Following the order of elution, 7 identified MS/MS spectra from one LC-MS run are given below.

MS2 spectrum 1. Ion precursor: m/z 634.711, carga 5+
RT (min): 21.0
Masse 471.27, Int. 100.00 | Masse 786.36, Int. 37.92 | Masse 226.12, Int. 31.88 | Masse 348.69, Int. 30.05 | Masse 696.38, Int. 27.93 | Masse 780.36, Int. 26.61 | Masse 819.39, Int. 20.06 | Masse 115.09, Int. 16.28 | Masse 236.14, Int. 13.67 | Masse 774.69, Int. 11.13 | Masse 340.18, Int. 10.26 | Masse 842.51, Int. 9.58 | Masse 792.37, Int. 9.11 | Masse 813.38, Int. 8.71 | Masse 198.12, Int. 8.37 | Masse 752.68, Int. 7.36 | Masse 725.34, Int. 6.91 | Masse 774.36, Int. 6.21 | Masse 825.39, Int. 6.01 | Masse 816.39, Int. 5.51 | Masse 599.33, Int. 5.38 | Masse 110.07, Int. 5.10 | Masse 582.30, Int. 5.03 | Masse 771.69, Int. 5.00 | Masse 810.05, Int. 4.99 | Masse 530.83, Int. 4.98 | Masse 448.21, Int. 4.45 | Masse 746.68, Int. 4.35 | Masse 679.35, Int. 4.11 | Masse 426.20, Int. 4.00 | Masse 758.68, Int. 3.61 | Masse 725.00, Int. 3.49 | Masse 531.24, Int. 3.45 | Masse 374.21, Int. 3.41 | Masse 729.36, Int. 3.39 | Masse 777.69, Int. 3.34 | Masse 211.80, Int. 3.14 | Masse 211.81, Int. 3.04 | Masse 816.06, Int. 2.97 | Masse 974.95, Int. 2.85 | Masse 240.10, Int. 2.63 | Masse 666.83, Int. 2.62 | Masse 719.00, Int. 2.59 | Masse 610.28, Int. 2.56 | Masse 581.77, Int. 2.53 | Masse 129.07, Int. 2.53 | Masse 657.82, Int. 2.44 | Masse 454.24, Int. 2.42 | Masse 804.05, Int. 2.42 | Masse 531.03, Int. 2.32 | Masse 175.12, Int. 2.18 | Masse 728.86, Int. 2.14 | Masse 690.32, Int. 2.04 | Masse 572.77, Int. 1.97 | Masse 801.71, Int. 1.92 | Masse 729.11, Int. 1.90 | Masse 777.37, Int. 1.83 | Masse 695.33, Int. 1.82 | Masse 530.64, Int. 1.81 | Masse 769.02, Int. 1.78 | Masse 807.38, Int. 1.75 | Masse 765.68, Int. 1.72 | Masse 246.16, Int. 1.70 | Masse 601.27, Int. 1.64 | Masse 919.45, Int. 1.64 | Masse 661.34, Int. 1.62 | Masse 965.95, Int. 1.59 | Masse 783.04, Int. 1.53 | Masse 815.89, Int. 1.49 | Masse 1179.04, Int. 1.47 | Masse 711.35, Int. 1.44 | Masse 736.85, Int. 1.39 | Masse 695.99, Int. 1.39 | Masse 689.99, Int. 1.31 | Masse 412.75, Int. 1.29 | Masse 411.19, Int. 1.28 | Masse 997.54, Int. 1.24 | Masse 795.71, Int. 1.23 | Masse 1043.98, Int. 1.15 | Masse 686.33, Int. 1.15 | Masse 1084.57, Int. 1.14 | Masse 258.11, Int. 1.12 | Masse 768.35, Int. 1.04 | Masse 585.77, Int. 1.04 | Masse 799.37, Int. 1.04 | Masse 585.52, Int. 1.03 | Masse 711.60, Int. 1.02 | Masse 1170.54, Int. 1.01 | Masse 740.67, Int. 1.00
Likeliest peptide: EQAGRGPNQSHGIGTASWNHSTTVPQPQAR
Certainty: 99%
Molecular formula: C132H205N47O45; Protein match: Homeobox and leucine zipper protein Homez (HOMEZ, Q8IX15); Protein's organism: Homo sapiens
Assignments:
mz,ion
471.27,y4
226.12,int PQ
348.69,y6^2+
696.38,y6
236.14,y4^2+
340.18,y6-17^2+
792.37,b23^3+
198.12,int PQ-28
725.34,b21^3+ 13C
825.39,b24^3+
599.33,y5
110.07,immonium H
582.30,y5-17
679.35,y6-17
758.68,b22^3+
725.00,b21^3+
374.21,y3
974.95,b19^2+
240.10,b2-18
666.83,b13^2+
610.28,b12^2+
581.77,b11^2+
129.07,int AG
657.82,b13-18^2+
454.24,y4-17
175.12,y1
572.77,b11-18^2+
695.33,b14^2+
246.16,y2
601.27,b12-18^2+
919.45,y17^2+
965.95,b19-18^2+
815.89,b17-18^2+
1179.04,b23-18^2+
736.85,b15-18^2+
695.99,b20^3+
997.54,y9
686.33,b14-18^2+
1084.57,y10
258.11,b2

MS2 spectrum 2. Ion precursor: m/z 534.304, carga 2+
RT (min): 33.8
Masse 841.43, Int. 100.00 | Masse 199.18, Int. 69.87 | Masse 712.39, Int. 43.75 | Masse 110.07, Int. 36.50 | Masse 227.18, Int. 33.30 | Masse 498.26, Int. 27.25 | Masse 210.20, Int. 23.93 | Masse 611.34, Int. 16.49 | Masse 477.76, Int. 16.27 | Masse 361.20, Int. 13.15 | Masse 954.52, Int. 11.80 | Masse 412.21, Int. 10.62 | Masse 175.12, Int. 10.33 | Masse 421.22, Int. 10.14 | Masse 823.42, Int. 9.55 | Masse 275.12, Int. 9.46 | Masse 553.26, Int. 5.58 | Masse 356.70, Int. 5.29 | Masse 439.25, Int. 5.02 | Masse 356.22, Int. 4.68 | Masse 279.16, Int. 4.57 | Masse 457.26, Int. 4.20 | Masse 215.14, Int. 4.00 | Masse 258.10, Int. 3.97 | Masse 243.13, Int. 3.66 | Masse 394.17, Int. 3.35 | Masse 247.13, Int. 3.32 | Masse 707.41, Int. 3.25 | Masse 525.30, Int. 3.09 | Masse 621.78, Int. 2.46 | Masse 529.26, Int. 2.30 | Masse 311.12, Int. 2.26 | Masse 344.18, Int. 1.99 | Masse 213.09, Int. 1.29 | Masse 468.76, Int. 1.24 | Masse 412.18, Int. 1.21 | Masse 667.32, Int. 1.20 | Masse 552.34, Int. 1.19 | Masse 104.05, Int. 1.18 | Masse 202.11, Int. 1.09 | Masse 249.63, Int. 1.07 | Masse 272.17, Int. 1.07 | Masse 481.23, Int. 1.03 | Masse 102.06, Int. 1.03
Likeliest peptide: LLETIHWR
Certainty: 99%
Molecular formula: C50H78N14O12; Protein match: Zinc finger MYM-type protein 3 (ZMYM3, Q14202); Protein's organism: Homo sapiens
Assignments:
mz,ion
841.43,y6
199.18,a2
712.39,y5
110.07,immonium H
227.18,b2
498.26,y3
611.34,y4
477.76,y7^2+
361.20,y2
954.52,y7
412.21,y6-18^2+
175.12,y1
421.22,y6^2+
823.42,y6-18
356.70,y5^2+
439.25,b4-18
356.22,b3
457.26,b4
215.14,int TI
243.13,int LE
707.41,b6
525.30,parent-18^2+
344.18,int LET
468.76,y7-18^2+
552.34,b5-18
481.23,y3-17
102.06,immonium E

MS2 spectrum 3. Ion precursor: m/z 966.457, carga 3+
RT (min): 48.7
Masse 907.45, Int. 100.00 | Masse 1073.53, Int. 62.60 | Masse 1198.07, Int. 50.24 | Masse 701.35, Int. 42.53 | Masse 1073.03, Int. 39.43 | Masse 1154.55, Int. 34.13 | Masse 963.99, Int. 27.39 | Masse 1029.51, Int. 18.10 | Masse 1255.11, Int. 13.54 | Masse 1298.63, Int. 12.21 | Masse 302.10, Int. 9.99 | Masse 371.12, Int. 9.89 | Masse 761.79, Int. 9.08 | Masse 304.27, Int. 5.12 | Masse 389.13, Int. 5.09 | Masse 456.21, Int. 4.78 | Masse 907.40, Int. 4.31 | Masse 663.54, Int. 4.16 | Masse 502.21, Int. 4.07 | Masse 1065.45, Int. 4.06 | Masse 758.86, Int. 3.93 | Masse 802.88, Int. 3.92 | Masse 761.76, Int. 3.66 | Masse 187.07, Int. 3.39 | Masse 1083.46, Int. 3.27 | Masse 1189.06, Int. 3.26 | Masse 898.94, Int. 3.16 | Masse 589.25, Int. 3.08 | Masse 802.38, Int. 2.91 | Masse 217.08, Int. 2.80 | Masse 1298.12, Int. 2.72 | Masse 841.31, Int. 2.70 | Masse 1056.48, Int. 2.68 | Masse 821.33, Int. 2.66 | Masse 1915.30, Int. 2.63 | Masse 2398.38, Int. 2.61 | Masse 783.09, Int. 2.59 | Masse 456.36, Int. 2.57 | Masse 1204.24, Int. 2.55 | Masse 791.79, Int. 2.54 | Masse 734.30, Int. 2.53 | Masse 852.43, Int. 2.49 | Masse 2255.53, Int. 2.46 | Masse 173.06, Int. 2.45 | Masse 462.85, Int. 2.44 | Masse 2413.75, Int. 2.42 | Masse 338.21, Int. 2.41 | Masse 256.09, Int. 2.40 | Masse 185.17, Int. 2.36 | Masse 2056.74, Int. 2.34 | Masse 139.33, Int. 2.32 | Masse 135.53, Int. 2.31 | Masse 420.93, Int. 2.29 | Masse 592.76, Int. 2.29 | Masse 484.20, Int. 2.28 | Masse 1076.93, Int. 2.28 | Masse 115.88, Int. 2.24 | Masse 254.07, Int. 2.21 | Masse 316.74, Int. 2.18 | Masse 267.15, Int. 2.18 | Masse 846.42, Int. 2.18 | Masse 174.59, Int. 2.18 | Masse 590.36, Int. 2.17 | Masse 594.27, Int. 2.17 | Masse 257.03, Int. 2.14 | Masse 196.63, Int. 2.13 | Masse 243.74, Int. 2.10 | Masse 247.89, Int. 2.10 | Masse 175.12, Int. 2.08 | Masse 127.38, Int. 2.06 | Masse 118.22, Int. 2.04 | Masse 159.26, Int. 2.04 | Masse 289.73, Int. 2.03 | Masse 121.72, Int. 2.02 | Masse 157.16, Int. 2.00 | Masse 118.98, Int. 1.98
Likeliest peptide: DGESLSYSMLPLSDGPEGSSSRPQMIR at M+1
Certainty: 90%
Molecular formula: C120H194N34O45S2; Protein match: ZZ-type zinc finger-containing protein 3 (ZZZ3, Q8IYH5); Protein's organism: Homo sapiens
Assignments:
mz,ion
907.45,y17^2+
1073.53,y20^2+ 13C
1198.07,y22^2+
701.35,y13^2+
1073.03,y20^2+
1154.55,y21^2+
963.99,y18^2+
1029.51,y19^2+
1298.63,y24^2+ 13C
302.10,b3
371.12,b4-18
389.13,b4
502.21,b5
1065.45,b10-18
758.86,y14^2+
802.88,y15^2+ 13C
187.07,int GE
1083.46,b10
1189.06,y22-18^2+
898.94,y17-17^2+
589.25,b6
802.38,y15^2+
217.08,int ES
1298.12,y24^2+
821.33,b8-18
734.30,b7-18
173.06,b2
484.20,b5-18
175.12,y1

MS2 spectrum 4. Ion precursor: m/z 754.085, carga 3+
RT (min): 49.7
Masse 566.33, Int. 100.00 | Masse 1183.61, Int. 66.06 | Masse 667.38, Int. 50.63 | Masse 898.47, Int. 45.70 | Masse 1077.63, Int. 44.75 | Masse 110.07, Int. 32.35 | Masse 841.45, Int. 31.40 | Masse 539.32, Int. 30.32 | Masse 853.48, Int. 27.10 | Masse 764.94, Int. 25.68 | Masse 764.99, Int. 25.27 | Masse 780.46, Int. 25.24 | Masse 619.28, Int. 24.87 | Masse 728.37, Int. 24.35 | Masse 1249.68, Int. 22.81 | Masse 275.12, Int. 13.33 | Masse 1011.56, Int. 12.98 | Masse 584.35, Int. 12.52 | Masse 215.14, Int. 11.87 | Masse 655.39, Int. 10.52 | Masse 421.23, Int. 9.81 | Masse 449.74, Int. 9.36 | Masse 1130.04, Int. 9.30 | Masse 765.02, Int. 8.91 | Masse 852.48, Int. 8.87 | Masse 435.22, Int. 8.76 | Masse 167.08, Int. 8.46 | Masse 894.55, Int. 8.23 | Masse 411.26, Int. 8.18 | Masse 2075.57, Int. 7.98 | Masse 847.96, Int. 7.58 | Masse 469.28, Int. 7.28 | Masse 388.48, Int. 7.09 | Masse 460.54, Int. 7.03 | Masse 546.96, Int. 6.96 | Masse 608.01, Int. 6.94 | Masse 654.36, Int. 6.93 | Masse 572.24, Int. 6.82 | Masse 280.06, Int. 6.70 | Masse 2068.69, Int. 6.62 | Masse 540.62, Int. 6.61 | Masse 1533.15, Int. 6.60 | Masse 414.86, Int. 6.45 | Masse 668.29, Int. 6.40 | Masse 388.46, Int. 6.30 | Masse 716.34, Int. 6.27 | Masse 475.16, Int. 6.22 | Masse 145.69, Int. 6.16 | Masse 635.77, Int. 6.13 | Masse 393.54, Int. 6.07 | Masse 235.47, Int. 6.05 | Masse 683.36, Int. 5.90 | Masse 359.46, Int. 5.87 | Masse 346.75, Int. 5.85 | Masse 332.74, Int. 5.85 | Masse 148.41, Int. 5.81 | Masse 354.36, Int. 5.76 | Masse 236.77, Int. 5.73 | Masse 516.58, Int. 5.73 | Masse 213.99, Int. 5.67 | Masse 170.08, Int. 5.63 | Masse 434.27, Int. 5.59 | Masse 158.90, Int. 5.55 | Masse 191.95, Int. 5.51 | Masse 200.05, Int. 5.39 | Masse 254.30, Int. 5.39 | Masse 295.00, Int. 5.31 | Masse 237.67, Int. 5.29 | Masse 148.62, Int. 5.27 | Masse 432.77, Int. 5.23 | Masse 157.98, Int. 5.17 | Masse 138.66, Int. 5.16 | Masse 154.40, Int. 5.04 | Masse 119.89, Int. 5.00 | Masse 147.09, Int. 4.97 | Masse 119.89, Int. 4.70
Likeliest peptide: RAQGDSLLGLGDPSLLTPPPGAK
Certainty: 90%
Molecular formula: C99H166N28O32; Protein match: Zinc finger protein 629 (ZNF629, Q9UEG4); Protein's organism: Homo sapiens
Assignments:
mz,ion
566.33,y6
1183.61,b12
667.38,y7
898.47,b9
1077.63,y11
841.45,b8
539.32,y11^2+
780.46,y8
728.37,b7
1249.68,y13
1011.56,b10
215.14,int LT
421.23,b8^2+
449.74,b9^2+
411.26,int PSLL
847.96,b17^2+
469.28,y5

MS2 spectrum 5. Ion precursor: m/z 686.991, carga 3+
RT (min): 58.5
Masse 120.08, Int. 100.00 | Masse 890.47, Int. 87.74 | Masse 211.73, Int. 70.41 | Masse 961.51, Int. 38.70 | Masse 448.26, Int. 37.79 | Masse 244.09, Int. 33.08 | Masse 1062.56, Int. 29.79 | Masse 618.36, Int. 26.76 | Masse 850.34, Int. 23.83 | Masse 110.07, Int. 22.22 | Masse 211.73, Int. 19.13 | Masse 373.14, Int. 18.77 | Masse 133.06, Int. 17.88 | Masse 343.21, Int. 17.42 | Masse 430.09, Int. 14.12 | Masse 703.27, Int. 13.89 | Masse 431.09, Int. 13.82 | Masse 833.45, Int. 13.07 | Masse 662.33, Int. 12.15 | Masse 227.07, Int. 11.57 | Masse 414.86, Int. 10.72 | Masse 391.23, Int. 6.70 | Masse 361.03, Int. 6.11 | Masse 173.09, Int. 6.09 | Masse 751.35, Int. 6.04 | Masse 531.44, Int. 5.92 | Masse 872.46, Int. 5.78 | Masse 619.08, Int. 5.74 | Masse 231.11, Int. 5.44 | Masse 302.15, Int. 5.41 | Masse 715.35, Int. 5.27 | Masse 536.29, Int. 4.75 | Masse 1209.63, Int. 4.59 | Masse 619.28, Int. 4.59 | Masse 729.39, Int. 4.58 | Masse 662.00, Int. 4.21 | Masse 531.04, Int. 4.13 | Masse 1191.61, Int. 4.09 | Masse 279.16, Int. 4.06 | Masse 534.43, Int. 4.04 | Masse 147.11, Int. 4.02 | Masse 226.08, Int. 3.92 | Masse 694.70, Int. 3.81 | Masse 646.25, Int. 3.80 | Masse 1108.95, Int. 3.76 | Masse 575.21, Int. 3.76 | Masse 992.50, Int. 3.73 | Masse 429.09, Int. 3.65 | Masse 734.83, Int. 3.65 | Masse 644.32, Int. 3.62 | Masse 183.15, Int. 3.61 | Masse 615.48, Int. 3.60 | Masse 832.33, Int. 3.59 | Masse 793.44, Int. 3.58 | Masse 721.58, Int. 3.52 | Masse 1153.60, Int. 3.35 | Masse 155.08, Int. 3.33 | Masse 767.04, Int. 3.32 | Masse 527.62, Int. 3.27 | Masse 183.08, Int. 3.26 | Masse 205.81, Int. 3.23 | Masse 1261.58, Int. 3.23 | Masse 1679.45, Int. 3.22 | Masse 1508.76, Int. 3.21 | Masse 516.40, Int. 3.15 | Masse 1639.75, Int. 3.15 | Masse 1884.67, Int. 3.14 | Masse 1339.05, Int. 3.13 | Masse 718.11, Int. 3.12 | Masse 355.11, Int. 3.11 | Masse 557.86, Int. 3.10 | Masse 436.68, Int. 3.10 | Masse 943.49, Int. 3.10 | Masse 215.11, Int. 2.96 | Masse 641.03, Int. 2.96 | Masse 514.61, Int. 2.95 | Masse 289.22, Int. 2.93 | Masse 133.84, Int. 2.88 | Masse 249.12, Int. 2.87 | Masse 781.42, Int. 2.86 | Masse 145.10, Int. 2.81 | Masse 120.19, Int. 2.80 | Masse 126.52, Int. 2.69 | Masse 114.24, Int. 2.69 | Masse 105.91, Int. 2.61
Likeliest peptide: DQEMAAGFFTAGSQGLGPFK
Certainty: 99%
Molecular formula: C92H135N23O29S; Protein match: Zinc finger and SCAN domain-containing protein 25 (ZSCAN25, Q6NSZ9); Protein's organism: Homo sapiens
Assignments:
mz,ion
120.08,immonium F
890.47,y9
961.51,y10
448.26,y4
244.09,b2
1062.56,y11
618.36,y6
850.34,b8
373.14,b3
703.27,b7
833.45,y8
227.07,b2-17
391.23,y3
173.09,int TA
872.46,y9-18
231.11,int FT-18
302.15,int GPF
1209.63,y12
729.39,y7-17
1191.61,y12-18
147.11,y1
226.08,b2-18
646.25,b6
575.21,b5
832.33,b8-18
155.08,int GP
943.49,y10-18
249.12,int FT
145.10,int TA-28

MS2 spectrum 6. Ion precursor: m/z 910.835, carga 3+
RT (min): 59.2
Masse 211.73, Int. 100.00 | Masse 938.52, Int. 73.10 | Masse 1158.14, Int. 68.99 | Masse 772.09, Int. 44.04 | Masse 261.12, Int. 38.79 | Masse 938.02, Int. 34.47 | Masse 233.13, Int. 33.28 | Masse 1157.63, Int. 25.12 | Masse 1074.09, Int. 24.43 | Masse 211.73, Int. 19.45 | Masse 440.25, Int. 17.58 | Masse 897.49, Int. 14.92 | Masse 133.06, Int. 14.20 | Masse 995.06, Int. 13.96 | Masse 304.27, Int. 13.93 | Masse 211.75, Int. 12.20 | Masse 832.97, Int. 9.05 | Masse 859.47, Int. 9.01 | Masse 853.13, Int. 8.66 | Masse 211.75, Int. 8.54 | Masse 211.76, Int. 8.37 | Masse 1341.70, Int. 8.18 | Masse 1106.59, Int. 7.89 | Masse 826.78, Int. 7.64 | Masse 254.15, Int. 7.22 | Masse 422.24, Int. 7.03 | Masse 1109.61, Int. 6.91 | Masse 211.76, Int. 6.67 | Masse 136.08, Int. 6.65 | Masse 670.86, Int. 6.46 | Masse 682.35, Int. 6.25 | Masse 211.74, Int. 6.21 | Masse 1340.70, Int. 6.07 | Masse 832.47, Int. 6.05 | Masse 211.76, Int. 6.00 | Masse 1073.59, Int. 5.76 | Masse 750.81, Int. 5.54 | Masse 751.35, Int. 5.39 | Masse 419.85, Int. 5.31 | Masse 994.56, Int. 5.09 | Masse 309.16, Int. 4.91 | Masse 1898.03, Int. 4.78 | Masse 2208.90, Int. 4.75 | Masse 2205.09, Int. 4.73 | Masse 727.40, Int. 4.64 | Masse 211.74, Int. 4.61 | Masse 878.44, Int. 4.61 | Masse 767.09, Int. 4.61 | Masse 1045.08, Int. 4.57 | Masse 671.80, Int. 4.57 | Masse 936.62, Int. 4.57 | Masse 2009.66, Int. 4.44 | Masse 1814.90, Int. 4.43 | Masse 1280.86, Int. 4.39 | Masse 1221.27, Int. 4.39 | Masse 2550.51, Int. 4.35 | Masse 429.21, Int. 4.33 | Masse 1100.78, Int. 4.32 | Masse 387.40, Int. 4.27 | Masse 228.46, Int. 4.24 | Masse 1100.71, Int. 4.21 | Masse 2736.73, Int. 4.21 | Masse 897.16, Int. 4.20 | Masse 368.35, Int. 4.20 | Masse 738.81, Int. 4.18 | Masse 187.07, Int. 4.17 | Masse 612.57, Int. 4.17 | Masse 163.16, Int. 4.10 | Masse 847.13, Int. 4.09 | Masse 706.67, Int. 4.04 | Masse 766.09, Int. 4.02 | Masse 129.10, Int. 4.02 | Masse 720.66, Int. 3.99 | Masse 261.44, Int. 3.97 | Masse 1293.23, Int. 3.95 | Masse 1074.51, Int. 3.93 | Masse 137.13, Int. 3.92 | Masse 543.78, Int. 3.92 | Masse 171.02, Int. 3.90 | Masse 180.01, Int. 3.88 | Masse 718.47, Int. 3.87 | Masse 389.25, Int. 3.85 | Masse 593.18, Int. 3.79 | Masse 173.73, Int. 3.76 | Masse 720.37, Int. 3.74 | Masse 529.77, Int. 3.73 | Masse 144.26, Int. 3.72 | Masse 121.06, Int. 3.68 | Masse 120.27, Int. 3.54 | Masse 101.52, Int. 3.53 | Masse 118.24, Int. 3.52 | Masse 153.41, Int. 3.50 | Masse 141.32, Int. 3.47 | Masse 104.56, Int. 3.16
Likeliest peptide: (carb)-IPYPAGTLPNPLLPHPLHENEVLR
Certainty: 90%
Molecular formula: C126H196N34O34; Protein match: Atrophin-1 (ATN1, P54259); Protein's organism: Homo sapiens
Assignments:
mz,ion
938.52,y16^2+ 13C
772.09,y21^3+
938.02,y16^2+
1157.63,y21^2+
832.97,y14^2+ 13C
1341.70,y11 13C
1106.59,y9
254.15,b2
136.08,immonium Y
670.86,y11^2+
1340.70,y11
832.47,y14^2+
1073.59,y19^2+
994.56,y17^2+
727.40,y12^2+
878.44,y7-18
1045.08,y18^2+
129.10,a1

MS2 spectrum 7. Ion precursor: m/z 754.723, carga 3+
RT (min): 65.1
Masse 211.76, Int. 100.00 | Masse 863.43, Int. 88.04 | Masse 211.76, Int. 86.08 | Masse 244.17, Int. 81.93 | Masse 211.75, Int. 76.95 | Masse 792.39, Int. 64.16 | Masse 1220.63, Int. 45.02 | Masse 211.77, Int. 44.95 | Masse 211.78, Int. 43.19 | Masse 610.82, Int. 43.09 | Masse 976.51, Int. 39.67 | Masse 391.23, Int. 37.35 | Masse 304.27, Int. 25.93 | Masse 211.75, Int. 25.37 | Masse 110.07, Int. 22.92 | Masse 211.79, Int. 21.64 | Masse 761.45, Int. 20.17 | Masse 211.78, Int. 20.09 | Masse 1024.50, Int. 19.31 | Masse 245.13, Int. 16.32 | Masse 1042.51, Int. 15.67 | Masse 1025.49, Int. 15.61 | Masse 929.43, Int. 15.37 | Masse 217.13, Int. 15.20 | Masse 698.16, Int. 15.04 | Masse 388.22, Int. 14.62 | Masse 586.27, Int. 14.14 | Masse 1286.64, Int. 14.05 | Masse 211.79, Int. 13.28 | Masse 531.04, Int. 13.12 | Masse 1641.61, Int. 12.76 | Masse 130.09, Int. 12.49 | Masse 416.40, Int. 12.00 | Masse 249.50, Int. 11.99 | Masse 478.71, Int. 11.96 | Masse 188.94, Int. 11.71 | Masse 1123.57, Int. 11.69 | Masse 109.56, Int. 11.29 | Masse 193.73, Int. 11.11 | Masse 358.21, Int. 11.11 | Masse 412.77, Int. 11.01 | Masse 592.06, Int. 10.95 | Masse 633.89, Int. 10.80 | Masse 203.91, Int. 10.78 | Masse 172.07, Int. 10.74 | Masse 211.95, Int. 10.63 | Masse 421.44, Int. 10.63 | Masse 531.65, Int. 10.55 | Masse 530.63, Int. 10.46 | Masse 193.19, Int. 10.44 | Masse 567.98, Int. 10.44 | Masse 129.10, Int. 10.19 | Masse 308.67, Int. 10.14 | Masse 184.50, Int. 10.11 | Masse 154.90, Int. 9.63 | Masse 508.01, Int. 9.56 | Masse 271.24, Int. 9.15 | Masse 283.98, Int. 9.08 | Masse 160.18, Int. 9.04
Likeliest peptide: GNGALSNISDLPFLAENSAFPK
Certainty: 90%
Molecular formula: C101H156N26O33; Protein match: Ligand-dependent corepressor (LCOR, Q96JN0); Protein's organism: Homo sapiens
Assignments:
mz,ion
863.43,y8
244.17,y2
792.39,y7
1220.63,y11
610.82,y11^2+
976.51,y9
391.23,y3
1024.50,b11-18
1042.51,b11
1025.49,b11-17
929.43,b10
1286.64,b13
130.09,y1-17
1123.57,y10
358.21,int LPF
172.07,b2
129.10,y1-18

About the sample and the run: organism=Homo sapiens. Conditions of this sample: strain: U2OS; material: cells; extract: SUMO-modified peptides enriched; method: Q Exactive HF, fractionated; fraction: fraction 5. The proteins were cleaved with trypsin. Dissociation method: HCD.